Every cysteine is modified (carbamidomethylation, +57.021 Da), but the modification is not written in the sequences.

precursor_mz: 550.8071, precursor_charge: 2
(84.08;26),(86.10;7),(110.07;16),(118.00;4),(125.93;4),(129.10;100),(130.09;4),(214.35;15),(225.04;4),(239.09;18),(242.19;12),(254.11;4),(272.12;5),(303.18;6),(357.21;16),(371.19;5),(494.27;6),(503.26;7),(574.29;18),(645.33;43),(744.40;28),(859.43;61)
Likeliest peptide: LKDVAAAEAGR (confidence 99%)
Modified residues: none
Precursor mass error: +1.0 ppm
Backbone bonds with an ion: 7 of 10
Neutral mass: 1099.600 Da
Fragment ions:
84.08 → imm. K-NH3
86.10 → imm. L/I
242.19 → b2
254.11 → internal AAE-H2O
272.12 → internal AAE
303.18 → y3
357.21 → b3
494.27 → y10++
503.26 → y5
574.29 → y6
645.33 → y7
744.40 → y8
859.43 → y9

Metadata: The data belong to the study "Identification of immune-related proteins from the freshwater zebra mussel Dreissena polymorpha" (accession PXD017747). Source organism: Dreissena polymorpha. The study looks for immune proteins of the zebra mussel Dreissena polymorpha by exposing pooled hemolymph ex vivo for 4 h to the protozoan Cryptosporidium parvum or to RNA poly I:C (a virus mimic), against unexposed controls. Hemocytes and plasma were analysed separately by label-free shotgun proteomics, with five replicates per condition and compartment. Enzyme: trypsin. Instrument | Q Exactive HF.